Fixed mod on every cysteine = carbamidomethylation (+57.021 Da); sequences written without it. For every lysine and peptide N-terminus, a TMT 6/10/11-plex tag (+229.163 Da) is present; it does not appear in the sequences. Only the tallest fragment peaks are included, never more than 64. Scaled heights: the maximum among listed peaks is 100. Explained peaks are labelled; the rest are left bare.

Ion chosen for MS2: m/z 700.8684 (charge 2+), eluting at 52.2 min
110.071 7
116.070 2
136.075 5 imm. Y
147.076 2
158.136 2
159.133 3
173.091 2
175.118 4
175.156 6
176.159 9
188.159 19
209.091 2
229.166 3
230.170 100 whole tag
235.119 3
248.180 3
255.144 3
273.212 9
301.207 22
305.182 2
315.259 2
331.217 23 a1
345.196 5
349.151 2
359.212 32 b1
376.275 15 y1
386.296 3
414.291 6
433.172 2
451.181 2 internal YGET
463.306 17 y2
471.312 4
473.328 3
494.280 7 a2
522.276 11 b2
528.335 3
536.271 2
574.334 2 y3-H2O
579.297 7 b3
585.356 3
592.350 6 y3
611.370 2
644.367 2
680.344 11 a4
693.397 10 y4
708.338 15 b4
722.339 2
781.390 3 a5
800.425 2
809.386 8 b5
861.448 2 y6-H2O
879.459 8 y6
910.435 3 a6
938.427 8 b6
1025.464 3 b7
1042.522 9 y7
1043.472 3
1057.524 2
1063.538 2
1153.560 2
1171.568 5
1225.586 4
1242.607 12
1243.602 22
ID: EYGETESK [99%]
PTMs: only the fixed ones | Formula: C55[13C]8H99N11[15N]2O22 | Calculated monoisotopic mass: 1399.7237 Da | Error: -1.0 ppm | Matched intensity: 61% | Cleavages seen: 7 of 7 | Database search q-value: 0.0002 | Source protein: Supervillin (SVIL, O95425) | Position in protein: 946-953 | Organism: Homo sapiens | Stretches of unproven order: none

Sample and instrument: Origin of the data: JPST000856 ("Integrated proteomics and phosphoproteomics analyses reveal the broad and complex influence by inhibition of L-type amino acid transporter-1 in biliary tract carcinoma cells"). Species: Homo sapiens. Recorded for this sample: strain: KKU-213; material: biliary tract cancer cells; extract: whole proteome. The enzyme used for digestion was trypsin. MS/MS acquired on Q Exactive.